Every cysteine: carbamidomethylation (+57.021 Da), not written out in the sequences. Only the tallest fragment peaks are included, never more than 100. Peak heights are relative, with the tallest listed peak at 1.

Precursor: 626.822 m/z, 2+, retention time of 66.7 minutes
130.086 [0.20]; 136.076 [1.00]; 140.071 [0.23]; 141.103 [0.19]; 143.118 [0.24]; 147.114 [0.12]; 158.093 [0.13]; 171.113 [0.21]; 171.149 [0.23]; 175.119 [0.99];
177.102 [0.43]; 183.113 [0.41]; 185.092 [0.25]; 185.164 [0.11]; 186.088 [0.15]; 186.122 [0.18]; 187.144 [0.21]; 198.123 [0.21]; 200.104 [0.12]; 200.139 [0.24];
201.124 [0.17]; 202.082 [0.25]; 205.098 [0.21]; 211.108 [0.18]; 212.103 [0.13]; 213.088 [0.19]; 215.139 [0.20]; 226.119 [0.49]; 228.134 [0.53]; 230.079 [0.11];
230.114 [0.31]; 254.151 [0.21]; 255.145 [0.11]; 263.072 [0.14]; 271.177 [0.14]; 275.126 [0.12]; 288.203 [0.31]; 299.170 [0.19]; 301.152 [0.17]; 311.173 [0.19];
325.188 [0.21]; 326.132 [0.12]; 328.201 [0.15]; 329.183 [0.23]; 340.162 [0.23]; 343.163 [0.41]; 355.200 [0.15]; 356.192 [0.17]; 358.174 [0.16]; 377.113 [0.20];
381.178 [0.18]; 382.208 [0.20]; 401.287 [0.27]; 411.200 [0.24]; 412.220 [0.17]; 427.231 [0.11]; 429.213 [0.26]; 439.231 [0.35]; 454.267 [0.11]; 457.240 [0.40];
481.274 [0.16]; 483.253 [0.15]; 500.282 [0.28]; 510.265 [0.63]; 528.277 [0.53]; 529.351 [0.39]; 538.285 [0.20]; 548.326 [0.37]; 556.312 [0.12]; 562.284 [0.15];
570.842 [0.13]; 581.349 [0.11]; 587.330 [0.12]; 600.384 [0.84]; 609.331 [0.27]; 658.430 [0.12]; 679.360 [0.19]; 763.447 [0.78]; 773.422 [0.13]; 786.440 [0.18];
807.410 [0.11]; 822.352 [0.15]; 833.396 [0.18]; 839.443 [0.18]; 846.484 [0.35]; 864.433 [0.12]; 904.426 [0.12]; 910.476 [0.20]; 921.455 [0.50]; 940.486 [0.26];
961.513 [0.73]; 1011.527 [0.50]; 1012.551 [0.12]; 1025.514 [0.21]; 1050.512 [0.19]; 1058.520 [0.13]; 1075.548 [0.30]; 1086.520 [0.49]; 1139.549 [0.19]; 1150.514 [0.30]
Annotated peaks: 175.119 y1; 288.203 y2; 401.287 y3; 529.351 y4; 600.384 y5; 763.447 y6; 910.476 y7; 1025.514 y8; 1139.549 y9; 228.134 b2; 343.163 b3; 158.093 y1-NH3; 271.177 y2-NH3; 846.484 y7-CH4SO; 961.513 y8-CH4SO; 1075.548 y9-CH4SO; 211.108 b2-NH3; 326.132 b3-NH3; 200.139 a2; 377.113 int(NDM(ox)); 136.076 Y immonium
Best candidate: INDM(ox)YAQILR, 99%
Mods: oxidation on M4 | Calculated monoisotopic mass: 1251.6282 Da | Bond coverage: 9 of 9 | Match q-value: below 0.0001 | Source protein: RNA polymerase sigma-54 factor (rpoN, Q1LRN7) | Protein's organism: Cupriavidus metallidurans | Residues the ladder does not order: none

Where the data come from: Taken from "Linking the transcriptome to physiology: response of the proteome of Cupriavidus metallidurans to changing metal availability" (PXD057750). The sample under study is from Cupriavidus metallidurans CH34. Recorded for this sample: medium: Tris-buffered mineral salt medium with sodium gluconate. Digestion of the proteins employed trypsin. MS/MS on Orbitrap Exploris 480, fragmentation by HCD.